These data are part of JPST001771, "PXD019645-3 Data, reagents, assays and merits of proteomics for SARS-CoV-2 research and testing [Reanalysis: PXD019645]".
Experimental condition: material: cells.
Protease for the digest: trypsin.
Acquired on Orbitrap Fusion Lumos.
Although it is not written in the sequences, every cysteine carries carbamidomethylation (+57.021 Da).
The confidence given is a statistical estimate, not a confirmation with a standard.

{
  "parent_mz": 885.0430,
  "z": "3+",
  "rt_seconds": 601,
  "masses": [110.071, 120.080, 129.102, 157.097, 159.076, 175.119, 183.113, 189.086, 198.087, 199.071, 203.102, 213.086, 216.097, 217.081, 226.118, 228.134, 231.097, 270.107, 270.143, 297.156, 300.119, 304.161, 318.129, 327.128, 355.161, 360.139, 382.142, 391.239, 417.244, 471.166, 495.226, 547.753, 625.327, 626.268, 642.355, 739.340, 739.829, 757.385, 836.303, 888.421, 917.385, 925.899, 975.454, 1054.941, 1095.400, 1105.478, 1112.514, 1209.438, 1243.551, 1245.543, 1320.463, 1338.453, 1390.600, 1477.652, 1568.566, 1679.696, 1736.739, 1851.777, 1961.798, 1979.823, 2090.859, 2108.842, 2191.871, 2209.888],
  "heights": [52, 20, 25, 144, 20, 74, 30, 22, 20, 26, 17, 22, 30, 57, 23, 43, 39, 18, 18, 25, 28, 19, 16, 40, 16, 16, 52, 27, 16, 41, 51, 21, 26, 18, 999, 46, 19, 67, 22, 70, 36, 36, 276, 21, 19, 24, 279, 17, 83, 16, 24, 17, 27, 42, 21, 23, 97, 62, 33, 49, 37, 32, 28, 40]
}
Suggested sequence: VGASETEENGSDSFMHSMDPQLER - 99%
Modified residues: none; Calculated monoisotopic mass: 2652.1068 Da; Mass error: +0.1 ppm; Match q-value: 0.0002; Precursor neutral mass: 2652.107 Da; Order not fixed by the main ion series: V1-G2, S4-E5, S11-D12, S13-F14
Fragment assignments:
110.071,imm H
120.080,imm F
129.102,a2
157.097,b2
159.076,internal-AS
175.119,y1
189.086,internal-SE-CO
198.087,internal-GAS-H2O
199.071,internal-SE-H2O
203.102,internal-ET-CO
213.086,internal-DP
216.097,internal-GAS
217.081,internal-SE
226.118,internal-PQ
228.134,b3
231.097,internal-ET
297.156,b4-H2O
300.119,internal-SET-H2O
304.161,y2
318.129,internal-SET
360.139,internal-ETE
417.244,y3
471.166,internal-HSMD
547.753,y9-H2O(2+)
625.327,y5-NH3
642.355,y5
739.340,y12(2+)
757.385,y6
888.421,y7
917.385,b9
925.899,y16(2+)
975.454,y8
1054.941,y18(2+)
1112.514,y9
1243.551,y10
1477.652,y12
1679.696,y14
1736.739,y15
1961.798,y17-H2O
1979.823,y17
2090.859,y18-H2O
2108.842,b20
2191.871,y19-H2O
2209.888,y19